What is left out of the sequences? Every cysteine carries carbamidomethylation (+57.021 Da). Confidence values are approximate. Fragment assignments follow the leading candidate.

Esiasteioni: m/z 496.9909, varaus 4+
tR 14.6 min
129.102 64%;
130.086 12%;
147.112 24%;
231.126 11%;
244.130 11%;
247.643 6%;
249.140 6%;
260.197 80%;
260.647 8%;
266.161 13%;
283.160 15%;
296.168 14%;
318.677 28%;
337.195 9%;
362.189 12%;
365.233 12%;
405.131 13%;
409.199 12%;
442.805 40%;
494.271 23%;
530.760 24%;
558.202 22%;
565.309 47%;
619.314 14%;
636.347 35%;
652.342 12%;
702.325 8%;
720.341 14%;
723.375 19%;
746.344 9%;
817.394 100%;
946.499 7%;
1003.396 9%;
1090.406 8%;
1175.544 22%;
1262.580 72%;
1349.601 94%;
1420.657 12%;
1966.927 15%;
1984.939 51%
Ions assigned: 147.112 is y1 +K, 260.197 is y2 +L, 720.341 is y6, 817.394 is y7 +P, 409.199 is y7 2+, 530.760 is y9 2+ +DK, 1175.544 is y10 +D, 1262.580 is y11 +S, 1349.601 is y12 +S, 1420.657 is y13 +A, 746.344 is y14 2+ +A, 266.161 is b2 +KH, 365.233 is b3 +V, 494.271 is b4 +E, 247.643 is b4 2+, 565.309 is b5 +A, 283.160 is b5 2+, 636.347 is b6 +A, 318.677 is b6 2+, 723.375 is b7 +S, 362.189 is b7 2+, 129.102 is y1-H2O, 130.086 is y1-NH3, 702.325 is y6-H2O, 619.314 is b6-NH3, 1984.939 is parent, 244.130 is internal-DK, 558.202 is internal-PTEDD
Top hit: KHVEAASSDDKPTEDDLK
Chance of being right: 0.99
Molecular formula: C82H133N23O34
Calculated monoisotopic mass: 1983.9385 Da
Precursor mass error: -2.0 ppm
Bonds covered: 12 of 17
From protein: SKP1-like protein (LOC101511190, A0A3Q7K7M8)
Taxon: Cicer arietinum
Stretches of unproven order: K1-H2, D10-K11, T13-D16

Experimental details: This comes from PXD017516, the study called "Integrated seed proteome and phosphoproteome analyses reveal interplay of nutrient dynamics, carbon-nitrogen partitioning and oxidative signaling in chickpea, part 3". Sampled organism(s): Cicer arietinum. Protease: trypsin. These spectra were measured on TripleTOF 6600.